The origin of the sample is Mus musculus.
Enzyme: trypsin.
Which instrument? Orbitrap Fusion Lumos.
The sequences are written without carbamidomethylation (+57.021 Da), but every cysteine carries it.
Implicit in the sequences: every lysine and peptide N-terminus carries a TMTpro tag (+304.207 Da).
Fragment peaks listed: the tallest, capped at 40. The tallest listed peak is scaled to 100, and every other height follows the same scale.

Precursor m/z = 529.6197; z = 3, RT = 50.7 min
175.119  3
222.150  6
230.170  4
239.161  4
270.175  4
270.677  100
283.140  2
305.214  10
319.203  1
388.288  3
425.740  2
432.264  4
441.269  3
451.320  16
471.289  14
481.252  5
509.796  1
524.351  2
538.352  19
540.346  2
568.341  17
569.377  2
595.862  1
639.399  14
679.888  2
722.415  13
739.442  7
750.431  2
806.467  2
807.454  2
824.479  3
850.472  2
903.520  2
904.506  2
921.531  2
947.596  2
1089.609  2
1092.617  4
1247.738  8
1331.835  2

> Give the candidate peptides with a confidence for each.
PS[Phospho]PPGQTSK
Confidence: 99%

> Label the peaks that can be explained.
538.352: y2, 568.341: b3-H3PO4, 451.320: y1, 471.289: b2-H3PO4, 639.399: y3, 722.415: b5-H3PO4, 305.214: cleaved tag, 824.479: y5, 921.531: y6, 807.454: y5-NH3, 904.506: y6-NH3, 750.431: y4-NH3, 903.520: y6-H2O, 850.472: b6-H3PO4, 806.467: y5-H2O, 283.140: internal PGQ, 509.796: y7++